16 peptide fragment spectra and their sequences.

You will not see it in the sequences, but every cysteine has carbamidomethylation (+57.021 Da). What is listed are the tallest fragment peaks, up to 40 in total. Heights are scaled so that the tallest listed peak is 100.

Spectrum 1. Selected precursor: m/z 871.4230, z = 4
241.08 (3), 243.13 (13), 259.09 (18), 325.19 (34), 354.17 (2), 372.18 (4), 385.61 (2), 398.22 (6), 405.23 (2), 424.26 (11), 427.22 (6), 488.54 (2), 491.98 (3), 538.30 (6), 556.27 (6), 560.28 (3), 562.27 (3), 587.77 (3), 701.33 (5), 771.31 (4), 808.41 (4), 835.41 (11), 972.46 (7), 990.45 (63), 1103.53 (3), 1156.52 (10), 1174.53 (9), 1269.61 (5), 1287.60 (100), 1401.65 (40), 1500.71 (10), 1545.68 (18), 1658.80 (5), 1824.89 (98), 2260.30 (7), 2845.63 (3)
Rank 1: FIHYWNEPSIEEIPNIVNPSMHGMIEVMR - 0.90
Protein's organism: Nitrososphaera viennensis
Neutral mass: 3481.663 Da
Order not shown by the fragments: F1-H3, Y4-E7, P8-S9, P14-I16, N18-S20, G23-E26, V27-R29
What each peak is: 405.23: y3 +VMR, 835.41: y7, 972.46: y8 +H, 1103.53: y9 +M, 1401.65: y12 +NPS, 701.33: y12++, 1500.71: y13 +V, 1824.89: y16 +PNI, 398.22: b3 +FIH, 990.45: b7, 1174.53: b9 +PS, 587.77: b9++, 1287.60: b10 +I, 1545.68: b12 +EE, 1658.80: b13 +I, 1156.52: b9-H2O, 1269.61: b10-H2O, 241.08: internal EE-H2O, 243.13: internal IE, 259.09: internal EE, 325.19: internal IPN, 354.17: internal IEE-H2O, 372.18: internal IEE, 424.26: internal PNIV, 427.22: internal EPSI, 538.30: internal PNIVN, 556.27: internal PSIEE

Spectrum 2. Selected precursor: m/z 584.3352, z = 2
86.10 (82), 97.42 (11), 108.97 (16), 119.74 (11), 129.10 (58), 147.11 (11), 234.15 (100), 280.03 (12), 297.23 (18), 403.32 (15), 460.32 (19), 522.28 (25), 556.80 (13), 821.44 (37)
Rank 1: RLHDWLISK - 0.99
Protein's organism: Nitrososphaera viennensis
Neutral mass: 1166.656 Da
Order not shown by the fragments: R1-D4
What each peak is: 147.11: y1 +K, 234.15: y2 +S, 460.32: y4 +LI, 522.28: b4, 821.44: b6 +WL, 129.10: y1-H2O, 86.10: immonium L/I

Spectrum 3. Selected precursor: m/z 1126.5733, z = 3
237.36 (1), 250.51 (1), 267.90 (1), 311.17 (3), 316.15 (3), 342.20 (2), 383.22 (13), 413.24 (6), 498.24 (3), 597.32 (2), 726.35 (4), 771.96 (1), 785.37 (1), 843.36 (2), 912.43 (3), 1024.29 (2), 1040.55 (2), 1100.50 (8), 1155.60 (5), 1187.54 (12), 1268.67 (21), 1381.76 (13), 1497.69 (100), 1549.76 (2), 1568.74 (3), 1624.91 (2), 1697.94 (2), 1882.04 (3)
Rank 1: IVEALGEEKADIILSDLAPNVSGMWEVDHAR - 0.99
Protein's organism: Nitrososphaera viennensis
Neutral mass: 3376.698 Da
Order not shown by the fragments: I1-E3, L5-D11, L14-L17, P19-V21, G23-M24, H29-R31
What each peak is: 383.22: y3 +HAR, 498.24: y4 +D, 597.32: y5 +V, 726.35: y6 +E, 912.43: y7 +W, 1100.50: y9 +GM, 1187.54: y10 +S, 1497.69: y13 +PNV, 1568.74: y14 +A, 342.20: b3 +IVE, 413.24: b4 +A, 1155.60: b11, 1268.67: b12 +I, 1381.76: b13 +I, 311.17: internal PNV, 316.15: internal LSD

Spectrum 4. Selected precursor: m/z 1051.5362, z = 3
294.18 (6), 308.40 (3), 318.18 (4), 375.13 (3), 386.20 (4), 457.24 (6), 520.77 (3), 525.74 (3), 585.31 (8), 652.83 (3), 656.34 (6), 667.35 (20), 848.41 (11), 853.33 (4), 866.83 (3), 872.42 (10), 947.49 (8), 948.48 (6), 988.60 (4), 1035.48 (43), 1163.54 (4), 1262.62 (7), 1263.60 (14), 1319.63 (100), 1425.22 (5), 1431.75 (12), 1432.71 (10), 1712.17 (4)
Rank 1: QASVVGTKEDFAVVFAAIGVQYSEAQYFK - 0.90
Protein's organism: Nitrososphaera viennensis
Neutral mass: 3151.587 Da
Order not shown by the fragments: Q1-V4, V5-V14, F15-A17, S23-E24, F28-K29
What each peak is: 294.18: y2 +FK, 457.24: y3 +Y, 585.31: y4 +Q, 656.34: y5 +A, 872.42: y7 +SE, 1035.48: y8 +Y, 1163.54: y9 +Q, 1262.62: y10 +V, 1319.63: y11 +G, 1432.71: y12 +I, 386.20: b4, 1431.75: b14, 1425.22: y26-NH3++, 318.18: internal FAV

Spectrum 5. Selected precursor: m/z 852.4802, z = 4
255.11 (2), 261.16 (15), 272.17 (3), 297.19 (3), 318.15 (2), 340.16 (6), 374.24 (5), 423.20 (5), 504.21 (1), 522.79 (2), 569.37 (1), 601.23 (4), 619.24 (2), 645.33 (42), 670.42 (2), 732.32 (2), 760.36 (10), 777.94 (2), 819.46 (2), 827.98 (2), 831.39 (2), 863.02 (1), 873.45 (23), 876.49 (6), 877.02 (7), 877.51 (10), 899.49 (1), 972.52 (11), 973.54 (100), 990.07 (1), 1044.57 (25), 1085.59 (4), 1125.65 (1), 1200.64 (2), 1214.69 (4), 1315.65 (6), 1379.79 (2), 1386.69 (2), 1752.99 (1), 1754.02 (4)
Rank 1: IFLPAKGGDIATKEIVVPAGNTGIAPGPVLSEFK - 0.90
Protein's organism: Nitrososphaera viennensis
Neutral mass: 3405.892 Da
Order not shown by the fragments: I1-F2, P4-K6, G7-D9, I10-I15, P18-T22, P28-K34
What each peak is: 819.46: y7, 876.49: y8 +G, 973.54: y9 +P, 1044.57: y10 +A, 522.79: y10++, 1214.69: y12 +GI, 261.16: b2 +IF, 374.24: b3 +L, 670.42: b6 +PAK, 899.49: b9 +GGD, 777.94: b15++, 1752.99: b17 +VV, 877.02: b17++, 1125.65: b23++, 297.19: internal PAK, 340.16: internal PAGN

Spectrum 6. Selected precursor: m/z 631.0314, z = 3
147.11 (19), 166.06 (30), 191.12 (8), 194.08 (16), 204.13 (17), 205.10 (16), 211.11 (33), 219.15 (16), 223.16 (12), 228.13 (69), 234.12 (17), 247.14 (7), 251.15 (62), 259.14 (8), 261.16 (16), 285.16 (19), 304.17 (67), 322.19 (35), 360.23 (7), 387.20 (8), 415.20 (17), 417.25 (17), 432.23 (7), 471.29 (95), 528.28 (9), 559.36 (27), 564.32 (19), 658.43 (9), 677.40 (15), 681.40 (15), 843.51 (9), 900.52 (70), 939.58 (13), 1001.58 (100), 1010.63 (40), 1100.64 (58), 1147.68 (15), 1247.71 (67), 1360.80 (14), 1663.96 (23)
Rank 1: VQGFVIFVTGGQVGQKVK - 0.99
Protein's organism: Nitrososphaera viennensis
Neutral mass: 1890.072 Da
Order not shown by the fragments: V1-Q2, G11-Q12, G14-V17
What each peak is: 147.11: y1 +K, 559.36: y5, 658.43: y6 +V, 843.51: y8 +GQ, 900.52: y9 +G, 1001.58: y10 +T, 1100.64: y11 +V, 1247.71: y12 +F, 1360.80: y13 +I, 1663.96: y16 +GFV, 228.13: b2 +VQ, 285.16: b3 +G, 432.23: b4 +F, 211.11: b2-NH3, 415.20: b4-NH3, 205.10: internal GF, 219.15: internal FV-CO, 247.14: internal FV, 261.16: internal IF, 304.17: internal GFV, 360.23: internal FVI, 417.25: internal GFVI

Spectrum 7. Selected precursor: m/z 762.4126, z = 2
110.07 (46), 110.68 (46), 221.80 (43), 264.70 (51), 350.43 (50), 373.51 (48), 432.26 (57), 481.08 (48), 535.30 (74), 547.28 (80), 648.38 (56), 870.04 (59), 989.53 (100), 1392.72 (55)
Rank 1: AGGIHVLTIDDREK - 0.90
Protein's organism: Nitrososphaera viennensis
Neutral mass: 1522.811 Da
Order not shown by the fragments: A1-V6, T8-D10, R12-K14
What each peak is: 432.26: y3 +REK, 547.28: y4 +D, 989.53: y8, 535.30: b6, 648.38: b7 +L, 110.07: immonium H

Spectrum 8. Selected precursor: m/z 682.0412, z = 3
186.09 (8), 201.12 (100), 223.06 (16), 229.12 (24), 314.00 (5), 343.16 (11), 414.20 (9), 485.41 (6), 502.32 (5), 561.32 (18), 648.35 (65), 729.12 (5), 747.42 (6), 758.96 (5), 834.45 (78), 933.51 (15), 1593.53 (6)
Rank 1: DINADLIDKLVSVSGMVVR - 0.90
Protein's organism: Nitrososphaera viennensis
Neutral mass: 2043.102 Da
Order not shown by the fragments: D1-I2, D5-L10, G15-R19
What each peak is: 561.32: y5, 648.35: y6 +S, 747.42: y7 +V, 834.45: y8 +S, 933.51: y9 +V, 229.12: b2 +DI, 343.16: b3 +N, 414.20: b4 +A, 201.12: a2, 186.09: internal NA

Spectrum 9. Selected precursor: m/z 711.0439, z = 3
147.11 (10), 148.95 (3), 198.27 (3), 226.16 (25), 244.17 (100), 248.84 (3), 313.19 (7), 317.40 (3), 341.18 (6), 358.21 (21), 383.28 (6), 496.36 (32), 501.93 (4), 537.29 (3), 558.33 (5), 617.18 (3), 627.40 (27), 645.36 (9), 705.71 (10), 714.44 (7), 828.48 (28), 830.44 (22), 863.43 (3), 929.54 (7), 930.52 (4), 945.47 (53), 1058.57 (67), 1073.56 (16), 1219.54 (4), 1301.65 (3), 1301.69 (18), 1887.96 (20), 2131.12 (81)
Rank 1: RILIMSNTEKDGQSSINPK - 0.99
Protein's organism: Nitrososphaera viennensis
Neutral mass: 2130.110 Da
Order not shown by the fragments: R1-L3, G12-Q13, S15-I16
What each peak is: 147.11: y1 +K, 244.17: y2 +P, 358.21: y3 +N, 558.33: y5 +SI, 645.36: y6 +S, 830.44: y8 +GQ, 945.47: y9 +D, 1073.56: y10 +K, 537.29: y10++, 383.28: b3 +RIL, 496.36: b4 +I, 627.40: b5 +M, 714.44: b6 +S, 828.48: b7 +N, 929.54: b8 +T, 1058.57: b9 +E, 1301.69: b11 +KD, 1887.96: b17, 226.16: y2-H2O, 341.18: y3-NH3, 2131.12: precursor

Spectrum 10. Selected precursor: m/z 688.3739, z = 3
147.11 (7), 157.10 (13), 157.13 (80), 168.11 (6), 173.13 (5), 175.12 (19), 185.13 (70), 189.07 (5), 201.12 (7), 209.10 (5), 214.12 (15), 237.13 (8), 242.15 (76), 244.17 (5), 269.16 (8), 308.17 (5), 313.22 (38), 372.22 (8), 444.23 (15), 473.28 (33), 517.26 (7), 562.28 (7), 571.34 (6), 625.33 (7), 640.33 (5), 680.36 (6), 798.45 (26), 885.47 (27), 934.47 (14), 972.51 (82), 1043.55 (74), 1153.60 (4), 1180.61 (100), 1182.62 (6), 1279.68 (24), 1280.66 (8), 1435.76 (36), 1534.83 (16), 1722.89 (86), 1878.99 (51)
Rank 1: LAGVGMVGVVHASSPLDAVQR - 0.99
Protein's organism: Nitrososphaera viennensis
Neutral mass: 2062.100 Da
Order not shown by the fragments: L1-A2, G5-M6, G8-V9, P15-D17, A18-Q20
What each peak is: 175.12: y1 +R, 473.28: y4 +AVQ, 798.45: y7 +PLD, 885.47: y8 +S, 972.51: y9 +S, 1043.55: y10 +A, 1180.61: y11 +H, 1279.68: y12 +V, 1435.76: y14 +GV, 1534.83: y15 +V, 1722.89: y17 +GM, 1878.99: y19 +GV, 185.13: b2 +LA, 242.15: b3 +G, 157.13: a2, 157.10: internal GV, 189.07: internal GM, 209.10: internal HA, 214.12: internal GVG, 237.13: internal VH, 308.17: internal VHA

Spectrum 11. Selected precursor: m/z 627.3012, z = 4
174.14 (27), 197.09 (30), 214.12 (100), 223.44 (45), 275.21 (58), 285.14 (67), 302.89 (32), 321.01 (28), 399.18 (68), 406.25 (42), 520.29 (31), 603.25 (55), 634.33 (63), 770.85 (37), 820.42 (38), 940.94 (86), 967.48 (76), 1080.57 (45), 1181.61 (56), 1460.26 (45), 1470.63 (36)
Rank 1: GAVNFHGGGYNNHTLFWNNMKK - 0.90
Protein's organism: Nitrososphaera viennensis
Neutral mass: 2505.176 Da
Order not shown by the fragments: G1-H6, G7-H13
What each peak is: 275.21: y2 +KK, 406.25: y3 +M, 520.29: y4 +N, 634.33: y5 +N, 820.42: y6 +W, 967.48: y7 +F, 1080.57: y8 +L, 1181.61: y9 +T, 940.94: y16++, 214.12: internal VN, 399.18: internal NFH

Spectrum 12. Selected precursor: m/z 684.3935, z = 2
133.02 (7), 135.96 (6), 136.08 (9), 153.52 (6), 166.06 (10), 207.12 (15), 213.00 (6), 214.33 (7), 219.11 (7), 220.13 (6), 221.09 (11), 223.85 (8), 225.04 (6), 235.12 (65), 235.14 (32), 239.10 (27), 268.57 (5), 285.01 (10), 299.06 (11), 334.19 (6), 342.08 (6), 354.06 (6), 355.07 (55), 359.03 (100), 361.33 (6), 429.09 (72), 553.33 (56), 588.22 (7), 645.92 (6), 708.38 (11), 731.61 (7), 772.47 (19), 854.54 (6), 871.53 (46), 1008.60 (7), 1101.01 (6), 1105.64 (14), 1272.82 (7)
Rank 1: VYPHVILRENK - 0.90
Protein's organism: Nitrososphaera viennensis
Neutral mass: 1366.772 Da
Order not shown by the fragments: V1-Y2, I6-K11
What each peak is: 772.47: y6, 871.53: y7 +V, 1008.60: y8 +H, 1105.64: y9 +P, 553.33: y9++, 235.14: a2, 334.19: internal PHV, 136.08: immonium Y

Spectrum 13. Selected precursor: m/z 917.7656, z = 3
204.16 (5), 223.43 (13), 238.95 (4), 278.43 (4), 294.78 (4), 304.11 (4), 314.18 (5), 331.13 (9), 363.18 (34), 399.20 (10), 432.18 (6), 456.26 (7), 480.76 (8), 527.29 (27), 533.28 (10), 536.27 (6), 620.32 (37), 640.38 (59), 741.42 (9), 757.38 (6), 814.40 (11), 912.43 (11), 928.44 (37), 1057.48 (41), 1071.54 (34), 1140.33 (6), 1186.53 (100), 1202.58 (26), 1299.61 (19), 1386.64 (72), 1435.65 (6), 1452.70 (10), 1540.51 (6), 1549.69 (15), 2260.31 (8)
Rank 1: KGGAAAAITSDQMYSIEENGHSGIGMR - 0.99
Protein's organism: Nitrososphaera viennensis
Neutral mass: 2750.275 Da
Order not shown by the fragments: K1-A4, S10-Q12, G23-I24, G25-R27
What each peak is: 363.18: y3 +GMR, 533.28: y5 +GI, 620.32: y6 +S, 757.38: y7 +H, 814.40: y8 +G, 928.44: y9 +N, 1057.48: y10 +E, 1186.53: y11 +E, 1299.61: y12 +I, 1386.64: y13 +S, 1549.69: y14 +Y, 314.18: b4, 456.26: b6 +AA, 527.29: b7 +A, 640.38: b8 +I, 741.42: b9 +T, 1071.54: b12 +SDQ, 536.27: b12++, 1202.58: b13 +M, 1452.70: b15 +YS, 912.43: b18++ +IEE, 1435.65: b15-NH3, 304.11: internal TSD, 331.13: internal SDQ, 432.18: internal TSDQ

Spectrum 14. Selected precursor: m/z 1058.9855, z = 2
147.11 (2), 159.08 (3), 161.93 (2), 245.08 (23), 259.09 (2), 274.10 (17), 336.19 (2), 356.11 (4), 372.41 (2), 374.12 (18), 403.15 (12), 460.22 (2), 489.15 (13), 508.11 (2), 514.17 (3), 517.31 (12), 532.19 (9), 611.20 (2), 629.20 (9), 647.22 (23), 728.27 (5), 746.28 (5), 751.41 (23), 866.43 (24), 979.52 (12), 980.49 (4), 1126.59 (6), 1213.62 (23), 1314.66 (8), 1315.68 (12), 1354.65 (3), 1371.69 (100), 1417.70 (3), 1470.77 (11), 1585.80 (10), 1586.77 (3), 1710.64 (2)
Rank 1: SADEEDVGTSFIDSFGNKAK - 0.99
Protein's organism: Nitrososphaera viennensis
Neutral mass: 2115.956 Da
Order not shown by the fragments: S1-A2, S14-F15, G16-A19
What each peak is: 147.11: y1 +K, 517.31: y5, 751.41: y7 +SF, 866.43: y8 +D, 979.52: y9 +I, 1126.59: y10 +F, 1213.62: y11 +S, 1314.66: y12 +T, 1371.69: y13 +G, 1470.77: y14 +V, 1585.80: y15 +D, 159.08: b2 +SA, 274.10: b3 +D, 403.15: b4 +E, 532.19: b5 +E, 647.22: b6 +D, 746.28: b7 +V, 1354.65: y13-NH3, 514.17: b5-H2O, 629.20: b6-H2O, 728.27: b7-H2O, 245.08: internal DE, 259.09: internal EE, 356.11: internal DEE-H2O, 374.12: internal DEE, 489.15: internal DEED

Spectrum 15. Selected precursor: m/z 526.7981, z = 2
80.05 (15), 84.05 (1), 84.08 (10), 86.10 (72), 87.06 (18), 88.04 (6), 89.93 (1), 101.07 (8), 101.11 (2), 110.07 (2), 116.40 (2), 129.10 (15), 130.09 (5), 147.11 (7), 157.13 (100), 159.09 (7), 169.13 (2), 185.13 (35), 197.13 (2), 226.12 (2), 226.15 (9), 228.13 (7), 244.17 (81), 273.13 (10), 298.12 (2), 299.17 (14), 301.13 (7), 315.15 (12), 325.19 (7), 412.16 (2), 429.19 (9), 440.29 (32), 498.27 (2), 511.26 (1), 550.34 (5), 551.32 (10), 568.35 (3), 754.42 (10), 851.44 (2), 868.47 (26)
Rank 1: ALNWQPVPK - 0.99
Protein's organism: Nitrososphaera viennensis
Neutral mass: 1051.582 Da
Order not shown by the fragments: A1-L2, P6-V7
What each peak is: 147.11: y1 +K, 244.17: y2 +P, 440.29: y4 +PV, 568.35: y5 +Q, 754.42: y6 +W, 868.47: y7 +N, 185.13: b2 +AL, 299.17: b3 +N, 129.10: y1-H2O, 130.09: y1-NH3, 226.15: y2-H2O, 551.32: y5-NH3, 851.44: y7-NH3, 157.13: a2, 169.13: internal PV-CO, 197.13: internal PV, 226.12: internal QP, 228.13: internal LN, 273.13: internal NW-CO, 301.13: internal NW, 315.15: internal WQ, 325.19: internal QPV, 429.19: internal NWQ, 511.26: internal WQPV, 84.05: immonium Q-NH3, 84.08: immonium K-NH3, 86.10: immonium L/I, 87.06: immonium N, 101.07: immonium Q, 101.11: immonium K, 159.09: immonium W

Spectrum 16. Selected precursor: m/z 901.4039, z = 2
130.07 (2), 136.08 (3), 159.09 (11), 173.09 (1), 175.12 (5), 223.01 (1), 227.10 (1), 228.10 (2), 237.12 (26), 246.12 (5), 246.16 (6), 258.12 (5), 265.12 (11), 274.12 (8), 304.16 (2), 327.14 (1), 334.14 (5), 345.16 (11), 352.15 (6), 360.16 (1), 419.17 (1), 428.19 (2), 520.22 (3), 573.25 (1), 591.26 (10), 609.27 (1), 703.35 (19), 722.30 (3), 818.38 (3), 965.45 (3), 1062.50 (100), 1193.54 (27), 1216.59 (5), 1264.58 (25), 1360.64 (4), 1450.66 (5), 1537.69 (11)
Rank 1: TYSWAMPFDWNVER - 0.99
Protein's organism: Nitrososphaera viennensis
Neutral mass: 1800.793 Da
Order not shown by the fragments: T1-Y2, W10-V12
What each peak is: 175.12: y1 +R, 304.16: y2 +E, 703.35: y5 +WNV, 818.38: y6 +D, 965.45: y7 +F, 1062.50: y8 +P, 1193.54: y9 +M, 1264.58: y10 +A, 1450.66: y11 +W, 1537.69: y12 +S, 265.12: b2 +TY, 352.15: b3 +S, 609.27: b5 +WA, 334.14: b3-H2O, 520.22: b4-H2O, 591.26: b5-H2O, 722.30: b6-H2O, 237.12: a2, 246.12: internal SW-CO, 258.12: internal WA, 274.12: internal SW, 327.14: internal SWA-H2O, 345.16: internal SWA, 360.16: internal PFD, 136.08: immonium Y, 159.09: immonium W

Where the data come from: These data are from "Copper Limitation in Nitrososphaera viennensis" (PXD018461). The sample is from Nitrososphaera viennensis EN76. The enzyme used for digestion was trypsin. MS/MS acquired on Q Exactive Plus. Multiply charged fragments may be listed at their singly charged m/z, since the data were charge-deconvoluted.